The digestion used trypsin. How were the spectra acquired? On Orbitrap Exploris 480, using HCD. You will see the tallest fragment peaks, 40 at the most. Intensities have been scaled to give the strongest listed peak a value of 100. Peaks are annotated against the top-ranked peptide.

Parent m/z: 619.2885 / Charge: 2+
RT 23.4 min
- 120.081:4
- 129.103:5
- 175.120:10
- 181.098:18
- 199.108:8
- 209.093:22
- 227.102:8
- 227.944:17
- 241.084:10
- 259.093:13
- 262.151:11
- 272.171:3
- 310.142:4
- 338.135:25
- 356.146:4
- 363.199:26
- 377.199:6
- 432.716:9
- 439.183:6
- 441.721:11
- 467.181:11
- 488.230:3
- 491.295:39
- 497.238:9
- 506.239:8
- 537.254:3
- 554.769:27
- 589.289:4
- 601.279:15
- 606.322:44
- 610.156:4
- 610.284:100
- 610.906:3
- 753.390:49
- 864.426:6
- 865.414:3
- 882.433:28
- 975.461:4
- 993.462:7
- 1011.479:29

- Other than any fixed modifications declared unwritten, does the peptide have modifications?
  No modifications to list.

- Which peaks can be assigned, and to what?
  120.081 [immonium F], 175.120 [y1], 199.108 [a2], 209.093 [b2-H2O], 227.102 [b2], 241.084 [EE-H2O internal], 259.093 [EE internal], 262.151 [y2], 338.135 [b3-H2O], 356.146 [b3], 363.199 [y3], 377.199 [y6(2+)], 432.716 [y7-H2O(2+)], 441.721 [y7(2+)], 467.181 [b4-H2O], 491.295 [y4], 497.238 [y8-H2O(2+)], 506.239 [y8(2+)], 554.769 [y9(2+)], 606.322 [y5], 610.284 [precursor-H2O(2+)], 753.390 [y6], 864.426 [y7-H2O], 865.414 [y7-NH3], 882.433 [y7], 993.462 [y8-H2O], 1011.479 [y8]

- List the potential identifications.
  {"EPEEFDKTSR": 0.99}